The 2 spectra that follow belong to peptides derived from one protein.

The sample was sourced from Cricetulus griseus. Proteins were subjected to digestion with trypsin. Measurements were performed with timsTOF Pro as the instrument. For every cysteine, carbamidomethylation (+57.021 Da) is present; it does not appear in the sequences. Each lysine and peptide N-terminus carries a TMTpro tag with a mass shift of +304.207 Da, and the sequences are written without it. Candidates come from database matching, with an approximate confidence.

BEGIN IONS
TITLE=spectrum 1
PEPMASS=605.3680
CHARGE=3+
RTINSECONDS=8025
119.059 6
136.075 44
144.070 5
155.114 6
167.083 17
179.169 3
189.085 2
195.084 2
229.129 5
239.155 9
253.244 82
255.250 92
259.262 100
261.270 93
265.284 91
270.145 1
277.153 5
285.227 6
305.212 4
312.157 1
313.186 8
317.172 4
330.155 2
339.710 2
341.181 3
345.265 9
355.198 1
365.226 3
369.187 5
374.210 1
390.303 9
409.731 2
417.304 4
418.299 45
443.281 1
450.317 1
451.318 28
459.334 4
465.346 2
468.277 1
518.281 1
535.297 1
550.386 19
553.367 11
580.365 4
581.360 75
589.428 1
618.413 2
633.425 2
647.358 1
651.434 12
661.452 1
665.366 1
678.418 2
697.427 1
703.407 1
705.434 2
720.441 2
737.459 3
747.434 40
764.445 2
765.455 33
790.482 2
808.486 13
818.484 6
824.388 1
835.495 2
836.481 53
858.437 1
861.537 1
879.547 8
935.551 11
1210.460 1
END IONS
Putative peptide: LYPSAVLDTVK
Certainty: 0.99
Identified fragments: 136.075 is Imm-Y; 305.212 is intact tag; 355.198 is internal-PSAV; 390.303 is a1; 418.299 is b1; 451.318 is y1; 468.277 is internal-PSAVL; 550.386 is y2; 553.367 is a2; 581.360 is b2; 633.425 is y3-H2O; 651.434 is y3; 678.418 is b3; 747.434 is b4-H2O; 765.455 is b4; 808.486 is a5; 836.481 is b5; 861.537 is y5-H2O; 879.547 is y5; 935.551 is b6

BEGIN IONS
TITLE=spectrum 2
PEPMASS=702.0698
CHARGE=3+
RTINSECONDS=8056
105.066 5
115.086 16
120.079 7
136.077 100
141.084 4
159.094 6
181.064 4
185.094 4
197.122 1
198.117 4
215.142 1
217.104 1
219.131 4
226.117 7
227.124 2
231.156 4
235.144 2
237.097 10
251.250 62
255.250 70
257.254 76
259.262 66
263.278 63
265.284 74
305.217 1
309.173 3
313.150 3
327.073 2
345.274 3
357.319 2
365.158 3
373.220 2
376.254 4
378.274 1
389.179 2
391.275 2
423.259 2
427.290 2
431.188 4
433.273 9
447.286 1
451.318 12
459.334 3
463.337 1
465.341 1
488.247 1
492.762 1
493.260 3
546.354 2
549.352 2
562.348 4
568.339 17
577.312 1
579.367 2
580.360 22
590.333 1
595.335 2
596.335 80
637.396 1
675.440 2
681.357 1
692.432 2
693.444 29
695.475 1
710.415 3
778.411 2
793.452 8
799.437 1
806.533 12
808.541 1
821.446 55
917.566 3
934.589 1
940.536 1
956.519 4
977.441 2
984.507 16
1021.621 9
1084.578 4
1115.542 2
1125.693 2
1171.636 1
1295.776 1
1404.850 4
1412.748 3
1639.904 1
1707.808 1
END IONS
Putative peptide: AGYPQYVSQILEK
Certainty: 0.99
Identified fragments: 136.077 is Imm-Y; 376.254 is b1; 389.179 is internal-YPQ; 433.273 is b2; 451.318 is y1; 488.247 is internal-PQYV; 562.348 is y2-H2O; 568.339 is a3; 580.360 is y2; 596.335 is b3; 675.440 is y3-H2O; 693.444 is y3; 793.452 is a5; 806.533 is y4; 821.446 is b5; 917.566 is y5-NH3; 934.589 is y5; 956.519 is a6; 984.507 is b6; 1021.621 is y6

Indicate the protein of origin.
Leucine-rich PPR motif-containing protein, mitochondrial (Lrpprc, G3GV47).

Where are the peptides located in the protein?
AGYPQYVSQILEK (314-326), LYPSAVLDTVK (739-749).

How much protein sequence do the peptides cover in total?
Coverage = 24/1392 residues = 2%.